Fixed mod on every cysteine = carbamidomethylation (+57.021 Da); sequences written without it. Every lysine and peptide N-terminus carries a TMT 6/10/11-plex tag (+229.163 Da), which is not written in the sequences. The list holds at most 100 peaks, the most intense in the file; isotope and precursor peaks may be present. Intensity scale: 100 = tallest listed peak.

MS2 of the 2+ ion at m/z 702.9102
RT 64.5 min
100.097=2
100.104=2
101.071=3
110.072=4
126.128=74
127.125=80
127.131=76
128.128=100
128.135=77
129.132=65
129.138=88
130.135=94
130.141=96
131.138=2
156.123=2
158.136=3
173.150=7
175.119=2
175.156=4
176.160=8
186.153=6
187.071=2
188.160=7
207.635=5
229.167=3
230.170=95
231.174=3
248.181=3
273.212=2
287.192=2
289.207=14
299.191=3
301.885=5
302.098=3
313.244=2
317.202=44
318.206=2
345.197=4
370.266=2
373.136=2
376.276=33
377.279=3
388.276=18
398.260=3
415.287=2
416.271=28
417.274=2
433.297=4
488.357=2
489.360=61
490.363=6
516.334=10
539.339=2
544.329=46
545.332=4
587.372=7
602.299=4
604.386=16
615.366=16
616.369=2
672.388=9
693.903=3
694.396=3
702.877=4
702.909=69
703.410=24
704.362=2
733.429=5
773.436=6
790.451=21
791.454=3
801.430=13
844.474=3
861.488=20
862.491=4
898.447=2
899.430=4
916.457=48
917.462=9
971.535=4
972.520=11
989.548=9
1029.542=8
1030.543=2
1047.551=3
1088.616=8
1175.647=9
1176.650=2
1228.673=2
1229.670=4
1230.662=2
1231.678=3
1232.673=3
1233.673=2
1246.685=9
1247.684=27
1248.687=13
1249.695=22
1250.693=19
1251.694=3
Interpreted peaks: 376.276 (y1 +K) | 489.360 (y2 +L) | 604.386 (y3 +D) | 733.429 (y4 +E) | 790.451 (y5 +G) | 861.488 (y6 +A) | 989.548 (y7 +Q) | 1088.616 (y8 +V) | 317.202 (b1 +S) | 416.271 (b2 +V) | 544.329 (b3 +Q) | 615.366 (b4 +A) | 672.388 (b5 +G) | 801.430 (b6 +E) | 916.457 (b7 +D) | 1029.542 (b8 +L) | 971.535 (y7-H2O) | 972.520 (y7-NH3) | 398.260 (b2-H2O) | 898.447 (b7-H2O) | 899.430 (b7-NH3) | 289.207 (a1) | 388.276 (a2) | 516.334 (a3) | 587.372 (a4) | 773.436 (a6) | 693.903 (precursor-H2O²⁺) | 702.909 (precursor²⁺) | 187.071 (internal-GE) | 302.098 (internal-GED) | 373.136 (internal-AGED) | 101.071 (immonium Q) | 230.170 (cleaved tag) | 126.128 (reporter ion) | 127.125 (reporter ion) | 127.131 (reporter ion) | 128.128 (reporter ion) | 128.135 (reporter ion) | 129.132 (reporter ion) | 129.138 (reporter ion) | 130.135 (reporter ion) | 130.141 (reporter ion) | 131.138 (reporter ion) | 231.174 (cleaved tag M+1) | 318.206 (b1 M+1) | 377.279 (y1 M+1) | 417.274 (b2 M+1) | 490.363 (y2 M+1) | 545.332 (b3 M+1) | 616.369 (b4 M+1) | 703.410 (precursor²⁺ M+1) | 791.454 (y5 M+1) | 862.491 (y6 M+1) | 917.462 (b7 M+1) | 1030.543 (b8 M+1)
Candidates:
1. SVQAGEDLK, probability 99%
Modifications: only the fixed ones; Chemical formula: C55[13C]8H107N13[15N]2O20; Matched intensity: 87%; Bond coverage: 8 of 8; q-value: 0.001; Protein: Titin (Ttn, A2ASS6); Protein positions: 26111-26119; Organism: Mus musculus; Precursor neutral mass: 1403.806 Da

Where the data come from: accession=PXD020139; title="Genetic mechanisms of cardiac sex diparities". Organism(s): Mus musculus. enzyme=trypsin. Run on Q Exactive HF, fragmented with HCD.